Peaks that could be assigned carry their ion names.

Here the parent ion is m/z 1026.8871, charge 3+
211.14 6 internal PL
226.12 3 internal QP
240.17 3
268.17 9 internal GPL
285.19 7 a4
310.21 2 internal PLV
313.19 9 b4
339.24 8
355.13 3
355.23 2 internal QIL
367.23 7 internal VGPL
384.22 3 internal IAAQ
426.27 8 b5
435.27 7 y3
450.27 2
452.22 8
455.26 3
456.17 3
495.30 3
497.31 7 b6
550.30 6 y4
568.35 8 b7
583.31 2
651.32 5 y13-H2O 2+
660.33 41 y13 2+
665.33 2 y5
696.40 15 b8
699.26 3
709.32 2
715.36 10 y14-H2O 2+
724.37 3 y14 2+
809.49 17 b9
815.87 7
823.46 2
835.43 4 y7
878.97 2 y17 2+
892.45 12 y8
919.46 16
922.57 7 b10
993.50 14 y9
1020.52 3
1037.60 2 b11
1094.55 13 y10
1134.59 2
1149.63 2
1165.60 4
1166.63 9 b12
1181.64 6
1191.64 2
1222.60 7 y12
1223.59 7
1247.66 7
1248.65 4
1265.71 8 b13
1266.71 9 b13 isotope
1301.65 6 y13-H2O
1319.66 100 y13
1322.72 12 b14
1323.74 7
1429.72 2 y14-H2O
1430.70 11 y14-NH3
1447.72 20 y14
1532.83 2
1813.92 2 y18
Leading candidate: AAGLIAAQILDEVGPLVQPGATTGGLDDFIR (0.99)
Modified residues: none; Molecular formula: C137H224N36O44; Calculated mass: 3077.6397 Da; Explained intensity: 79%; Cleavages seen: 21 of 30; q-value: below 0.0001; Source protein: Methionine aminopeptidase (map, A1B3H7)

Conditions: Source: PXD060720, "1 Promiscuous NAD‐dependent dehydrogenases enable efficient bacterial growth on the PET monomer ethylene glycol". The specimen is from Paracoccus denitrificans SD1. Experimental condition: material: cells. The proteins were cleaved with trypsin. Fragmentation by HCD; spectra measured on Orbitrap Exploris 480.